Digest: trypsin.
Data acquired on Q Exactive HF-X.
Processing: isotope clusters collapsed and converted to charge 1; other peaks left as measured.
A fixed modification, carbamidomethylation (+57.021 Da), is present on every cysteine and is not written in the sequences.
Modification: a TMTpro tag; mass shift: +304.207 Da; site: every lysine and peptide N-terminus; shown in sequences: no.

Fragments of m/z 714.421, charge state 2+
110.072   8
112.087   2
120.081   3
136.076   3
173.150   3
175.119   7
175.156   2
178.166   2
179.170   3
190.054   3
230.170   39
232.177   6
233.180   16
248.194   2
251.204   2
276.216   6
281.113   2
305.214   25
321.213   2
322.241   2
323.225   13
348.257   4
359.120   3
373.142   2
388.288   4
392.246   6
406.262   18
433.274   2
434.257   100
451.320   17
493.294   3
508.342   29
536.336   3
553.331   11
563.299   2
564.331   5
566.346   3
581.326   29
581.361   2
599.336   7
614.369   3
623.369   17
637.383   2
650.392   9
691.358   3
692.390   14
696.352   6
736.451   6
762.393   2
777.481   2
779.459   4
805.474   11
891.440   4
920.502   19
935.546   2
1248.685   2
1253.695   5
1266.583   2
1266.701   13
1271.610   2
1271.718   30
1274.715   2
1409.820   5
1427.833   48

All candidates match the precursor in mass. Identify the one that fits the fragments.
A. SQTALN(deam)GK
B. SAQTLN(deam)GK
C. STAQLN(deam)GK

Option C. How many b and y ions match? 8 for A, 8 for B and 11 for C.

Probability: 0.99
Matched peaks: y1 +K at 451.320, y2 +G at 508.342, y3 +N(deam) at 623.369, y4 +L at 736.451, y6 +AQ at 935.546, b1 +S at 392.246, b2 +T at 493.294, b3 +A at 564.331, b4 +Q at 692.390, b5 +L at 805.474, b6 +N(deam) at 920.502, a3 at 536.336, a5 at 777.481, p at 1427.833, intact tag at 305.214